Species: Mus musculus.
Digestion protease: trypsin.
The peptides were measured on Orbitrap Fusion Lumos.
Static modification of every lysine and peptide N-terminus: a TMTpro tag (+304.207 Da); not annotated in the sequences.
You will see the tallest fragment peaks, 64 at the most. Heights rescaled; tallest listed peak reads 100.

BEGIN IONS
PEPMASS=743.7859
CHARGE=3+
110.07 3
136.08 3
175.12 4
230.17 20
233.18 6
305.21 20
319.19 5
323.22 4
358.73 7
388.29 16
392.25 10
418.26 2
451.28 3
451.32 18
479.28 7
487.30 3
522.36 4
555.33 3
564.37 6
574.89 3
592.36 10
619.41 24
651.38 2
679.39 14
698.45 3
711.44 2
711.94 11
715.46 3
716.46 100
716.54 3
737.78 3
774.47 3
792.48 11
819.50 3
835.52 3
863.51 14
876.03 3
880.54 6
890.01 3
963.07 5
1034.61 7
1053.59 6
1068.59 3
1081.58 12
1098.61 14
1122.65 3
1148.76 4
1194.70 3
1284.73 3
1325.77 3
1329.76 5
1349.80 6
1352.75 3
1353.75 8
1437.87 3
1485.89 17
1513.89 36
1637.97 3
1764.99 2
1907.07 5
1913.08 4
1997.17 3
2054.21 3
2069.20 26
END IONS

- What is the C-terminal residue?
  Residue: lysine (K).

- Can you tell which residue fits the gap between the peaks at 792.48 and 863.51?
  Observed difference: 71.03. Matching residue: alanine (A). Residue mass: 71.04.

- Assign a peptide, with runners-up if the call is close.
  1. SSISLAW[Dioxidation]KPPAK, 90%

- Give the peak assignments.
  whole tag (305.21), y4^2 (358.73), b1 (392.25), a2 (451.28), y1 (451.32), b2 (479.28), y2 (522.36), a3 (564.37), y5^2 (574.89), b3 (592.36), y3 (619.41), internal W[Dioxidation]K (651.38), b4 (679.39), y4-H2O (698.45), y4 (716.46), prec-H2O^3 (737.78), b5-H2O (774.47), b5 (792.48), y9^2 (819.50), a6 (835.52), b6 (863.51), b11^2 (890.01), a7 (1053.59), b7 (1081.58), y5 (1148.76), y6-NH3 (1349.80), y7 (1437.87), a8 (1485.89), b8 (1513.89), y9 (1637.97)

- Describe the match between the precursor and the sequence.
  The theoretical value, m/z 743.7856, yields a relative error of +0.4 ppm.

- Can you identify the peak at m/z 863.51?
  m/z 863.51 is due to b6, that is, the first 6 residues (SSISLA), charge 1+.